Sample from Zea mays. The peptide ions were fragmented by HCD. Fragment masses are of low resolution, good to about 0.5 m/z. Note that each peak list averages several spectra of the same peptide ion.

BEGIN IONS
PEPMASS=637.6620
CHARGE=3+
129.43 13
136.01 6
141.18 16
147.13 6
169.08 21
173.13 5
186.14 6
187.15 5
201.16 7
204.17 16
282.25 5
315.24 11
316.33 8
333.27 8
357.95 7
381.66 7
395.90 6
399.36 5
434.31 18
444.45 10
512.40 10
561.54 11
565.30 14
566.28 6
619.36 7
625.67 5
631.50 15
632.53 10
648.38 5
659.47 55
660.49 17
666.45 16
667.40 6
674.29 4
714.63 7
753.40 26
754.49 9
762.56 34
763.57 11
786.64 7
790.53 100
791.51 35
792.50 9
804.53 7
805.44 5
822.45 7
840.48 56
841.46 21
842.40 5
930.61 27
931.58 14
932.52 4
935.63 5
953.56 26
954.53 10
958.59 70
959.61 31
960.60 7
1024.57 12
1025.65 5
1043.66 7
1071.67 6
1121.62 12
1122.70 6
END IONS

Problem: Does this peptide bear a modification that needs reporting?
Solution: Nope.

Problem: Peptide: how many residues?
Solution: Residue count: 17.

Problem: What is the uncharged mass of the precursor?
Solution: Subtract 1.00728 from the m/z and multiply the result by 3: 1909.964 Da.

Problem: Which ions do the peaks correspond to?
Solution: 147.13 y1 +K, 204.17 y2 +G, 333.27 y3 +E, 434.31 y4 +T, 565.30 y5 +M, 666.45 y6 +T, 753.40 y7 +S, 840.48 y8 +S, 953.56 y9 +L, 1024.57 y10 +A, 1121.62 y11 +P, 561.54 y11++, 399.36 b3 +IRE, 512.40 b4 +I, 659.47 b5 +F, 790.53 b6 +M, 395.90 b6++, 444.45 b7++ +P, 958.59 b8 +A, 1071.67 b9 +L, 186.14 y2-H2O, 315.24 y3-H2O, 648.38 y6-H2O, 822.45 y8-H2O, 631.50 a5, 566.28 y5 M+1, 660.49 b5 M+1, 667.40 y6 M+1, 754.49 y7 M+1, 791.51 b6 M+1, 841.46 y8 M+1, 954.53 y9 M+1, 959.61 b8 M+1, 1025.65 y10 M+1, 1122.70 y11 M+1

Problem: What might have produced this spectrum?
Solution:
1) IREIFMPALSSTMTEGK (secure, 99%)